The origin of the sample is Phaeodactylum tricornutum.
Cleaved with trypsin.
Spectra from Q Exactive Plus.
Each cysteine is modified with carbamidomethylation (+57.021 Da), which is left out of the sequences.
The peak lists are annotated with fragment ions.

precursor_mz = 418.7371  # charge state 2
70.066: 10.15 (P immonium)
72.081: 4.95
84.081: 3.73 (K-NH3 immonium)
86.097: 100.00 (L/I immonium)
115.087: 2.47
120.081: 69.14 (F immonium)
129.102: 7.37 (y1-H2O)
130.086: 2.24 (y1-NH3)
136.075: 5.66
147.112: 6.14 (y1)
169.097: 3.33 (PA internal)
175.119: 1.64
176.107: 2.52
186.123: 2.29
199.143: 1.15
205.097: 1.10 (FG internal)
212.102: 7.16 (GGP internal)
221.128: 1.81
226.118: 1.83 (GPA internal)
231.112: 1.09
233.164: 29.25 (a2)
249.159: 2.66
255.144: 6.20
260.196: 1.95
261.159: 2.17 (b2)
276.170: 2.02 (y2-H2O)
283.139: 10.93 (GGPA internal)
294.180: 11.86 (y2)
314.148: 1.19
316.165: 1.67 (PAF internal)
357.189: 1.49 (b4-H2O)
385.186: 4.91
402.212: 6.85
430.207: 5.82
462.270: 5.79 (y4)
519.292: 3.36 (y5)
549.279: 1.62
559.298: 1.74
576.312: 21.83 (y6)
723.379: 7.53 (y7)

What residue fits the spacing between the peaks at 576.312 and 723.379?
That is a gap of 147.067, so it matches phenylalanine (F) (residue mass 147.068).

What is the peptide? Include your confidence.
  LFGGPAFK (prob. 0.99)

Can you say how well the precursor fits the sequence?
Error +0.5 ppm vs. calculated m/z 418.7369.

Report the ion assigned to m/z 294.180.
m/z 294.180 is y2: the last 2 residues (FK), charge 1+.